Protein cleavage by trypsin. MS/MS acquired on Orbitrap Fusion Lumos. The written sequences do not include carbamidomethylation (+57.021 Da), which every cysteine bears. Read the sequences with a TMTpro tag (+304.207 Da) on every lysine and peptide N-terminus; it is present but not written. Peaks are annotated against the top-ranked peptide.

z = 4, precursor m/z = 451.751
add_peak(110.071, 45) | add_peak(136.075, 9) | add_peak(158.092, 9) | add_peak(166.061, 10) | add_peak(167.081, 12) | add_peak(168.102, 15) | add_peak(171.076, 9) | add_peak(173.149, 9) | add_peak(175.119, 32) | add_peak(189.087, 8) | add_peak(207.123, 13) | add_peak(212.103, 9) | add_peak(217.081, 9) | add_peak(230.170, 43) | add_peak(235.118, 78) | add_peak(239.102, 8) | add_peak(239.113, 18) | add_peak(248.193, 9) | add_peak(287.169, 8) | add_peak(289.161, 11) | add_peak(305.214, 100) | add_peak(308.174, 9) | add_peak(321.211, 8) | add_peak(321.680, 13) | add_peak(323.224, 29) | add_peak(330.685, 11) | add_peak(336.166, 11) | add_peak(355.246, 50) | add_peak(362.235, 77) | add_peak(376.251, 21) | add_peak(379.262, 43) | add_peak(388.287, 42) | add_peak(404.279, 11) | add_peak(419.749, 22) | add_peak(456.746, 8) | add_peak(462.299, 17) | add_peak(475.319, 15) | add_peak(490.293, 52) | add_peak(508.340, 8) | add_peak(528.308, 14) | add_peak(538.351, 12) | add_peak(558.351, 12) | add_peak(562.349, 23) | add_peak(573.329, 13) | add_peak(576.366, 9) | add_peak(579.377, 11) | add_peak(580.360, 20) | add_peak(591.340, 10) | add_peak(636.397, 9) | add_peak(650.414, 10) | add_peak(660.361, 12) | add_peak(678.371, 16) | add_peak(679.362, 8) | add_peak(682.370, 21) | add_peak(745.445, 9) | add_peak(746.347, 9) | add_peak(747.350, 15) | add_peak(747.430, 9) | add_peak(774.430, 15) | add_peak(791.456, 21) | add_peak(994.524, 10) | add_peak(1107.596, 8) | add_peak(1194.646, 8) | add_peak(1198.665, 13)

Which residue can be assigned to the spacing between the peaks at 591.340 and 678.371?
Delta = 87.031; match: serine (S) (residue mass 87.032).

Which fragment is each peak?
| m/z | ion |
|---|---|
| 110.071 | imm(H) |
| 305.214 | whole tag |
| 336.166 | PHT internal |
| 362.235 | b_1 |
| 456.746 | b_6^2 |
| 462.299 | a_2 |
| 490.293 | b_2 |
| 562.349 | y_2-18 |
| 573.329 | b_3-18 |
| 580.360 | y_2 |
| 591.340 | b_3 |
| 660.361 | b_4-18 |
| 678.371 | b_4 |
| 774.430 | y_4-17 |
| 791.456 | y_4 |

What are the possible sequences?
GQTSPHTPNEK (confidence 0.99)

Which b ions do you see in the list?
b1, b2, b3, b4 and b6.

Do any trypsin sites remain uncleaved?
No site was missed.